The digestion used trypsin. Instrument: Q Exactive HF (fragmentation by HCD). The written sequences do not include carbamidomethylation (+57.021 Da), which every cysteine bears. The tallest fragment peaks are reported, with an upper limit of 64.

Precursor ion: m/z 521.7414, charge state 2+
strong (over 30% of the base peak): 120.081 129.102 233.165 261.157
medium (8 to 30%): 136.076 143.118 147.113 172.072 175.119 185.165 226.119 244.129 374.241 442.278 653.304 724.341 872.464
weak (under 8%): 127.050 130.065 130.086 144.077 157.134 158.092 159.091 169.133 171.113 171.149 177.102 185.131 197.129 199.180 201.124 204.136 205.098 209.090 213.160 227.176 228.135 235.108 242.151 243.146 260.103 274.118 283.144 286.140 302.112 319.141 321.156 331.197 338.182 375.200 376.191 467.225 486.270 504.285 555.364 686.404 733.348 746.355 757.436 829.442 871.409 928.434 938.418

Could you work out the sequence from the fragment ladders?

Taking the precursor at m/z 521.7414 with its charge of 2+, we get a neutral mass of 1041.468 Da.

Stepping through the y ions from the C-terminus, beginning from water plus a proton (19.018):
y1 175.119: +156.101 = R
y2 338.182: +163.063 = Y
y3 467.225: +129.043 = E
y4 653.304: +186.079 = W
y5 724.341: +71.037 = A
y6 871.409: +147.068 = F
y7 928.434: +57.025 = G
Last y ion to MH+: 114.04 = N

Here is the b series, read from the N-terminus and starting from a proton (1.007):
b2 172.072: +171.065 = maybe G + N; order not shown
b3 319.141: +147.069 = F

NGFAWEYR matches; calculated mass 1041.467 Da.

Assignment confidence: very high, 99%
Annotation:
  175.119 y1+
  338.182 y2+
  467.225 y3+
  653.304 y4+
  724.341 y5+
  871.409 y6+
  928.434 y7+
  172.072 b2+
  319.141 b3+
  158.092 y1-NH3+
  321.156 y2-NH3+
  302.112 b3-NH3+
  144.077 a2+
  120.081 Imm-F
  136.076 Imm-Y
  159.091 Imm-W
Likely co-fragmented peptide: AVDAMIPIGR (2+), giving b2+ 171.113, b3+ 286.140, y4+ 442.278, y5+ 555.364, y6+ 686.404, y7+ 757.436, y8+ 872.464